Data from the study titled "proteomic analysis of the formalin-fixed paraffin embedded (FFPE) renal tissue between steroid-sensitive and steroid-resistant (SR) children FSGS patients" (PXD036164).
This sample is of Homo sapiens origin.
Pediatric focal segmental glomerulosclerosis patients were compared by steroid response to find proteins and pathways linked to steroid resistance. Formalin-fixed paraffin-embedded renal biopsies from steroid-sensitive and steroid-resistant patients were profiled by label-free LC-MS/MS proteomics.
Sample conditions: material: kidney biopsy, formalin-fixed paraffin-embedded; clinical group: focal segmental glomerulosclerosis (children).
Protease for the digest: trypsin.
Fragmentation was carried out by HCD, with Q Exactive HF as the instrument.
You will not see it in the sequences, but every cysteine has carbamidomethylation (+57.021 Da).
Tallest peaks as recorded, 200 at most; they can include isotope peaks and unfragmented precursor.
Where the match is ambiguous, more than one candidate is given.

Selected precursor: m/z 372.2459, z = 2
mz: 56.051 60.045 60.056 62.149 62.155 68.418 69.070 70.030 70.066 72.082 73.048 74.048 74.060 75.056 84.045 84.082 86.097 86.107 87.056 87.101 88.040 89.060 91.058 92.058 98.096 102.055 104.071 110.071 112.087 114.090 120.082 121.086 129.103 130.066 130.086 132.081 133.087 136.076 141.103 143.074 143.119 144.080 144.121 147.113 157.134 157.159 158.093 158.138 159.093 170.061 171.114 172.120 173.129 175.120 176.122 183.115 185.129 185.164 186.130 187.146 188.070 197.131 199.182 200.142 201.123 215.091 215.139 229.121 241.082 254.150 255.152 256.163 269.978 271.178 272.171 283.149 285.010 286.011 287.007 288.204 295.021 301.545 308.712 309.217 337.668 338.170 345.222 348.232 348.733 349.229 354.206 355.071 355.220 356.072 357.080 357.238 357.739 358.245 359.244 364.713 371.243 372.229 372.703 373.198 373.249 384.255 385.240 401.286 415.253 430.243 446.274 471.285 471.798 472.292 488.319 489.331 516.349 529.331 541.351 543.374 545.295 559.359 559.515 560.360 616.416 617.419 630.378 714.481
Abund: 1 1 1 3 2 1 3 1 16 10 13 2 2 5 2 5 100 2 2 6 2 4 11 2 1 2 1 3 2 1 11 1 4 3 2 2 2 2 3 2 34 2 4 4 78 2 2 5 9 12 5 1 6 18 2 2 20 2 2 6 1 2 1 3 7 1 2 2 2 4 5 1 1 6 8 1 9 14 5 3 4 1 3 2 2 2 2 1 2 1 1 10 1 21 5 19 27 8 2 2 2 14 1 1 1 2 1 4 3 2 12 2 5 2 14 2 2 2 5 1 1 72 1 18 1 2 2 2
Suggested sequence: ALASLIR (prob. 0.60) or AIASLLR (prob. 0.30)
Leucine and isoleucine cannot be told apart here.
Observed mass: 742.477 Da
Ions assigned for the first candidate:
  86.10 imm(L/I)
  157.13 a2
  559.36 y5
  185.13 b2
  560.36 y5+i
  175.12 y1
  488.32 y4
  201.12 int SL
  173.13 int SL-CO
  271.18 y2-NH3
  87.10 imm(L/I)+i
  541.35 y5-H2O
  158.14 a2+i
  401.29 y3
  288.20 y2
  158.09 y1-NH3
  112.09 imm(R-NH3)
  183.12 int SL-H2O
  176.12 y1+i
  256.16 b3
  60.05 imm(S)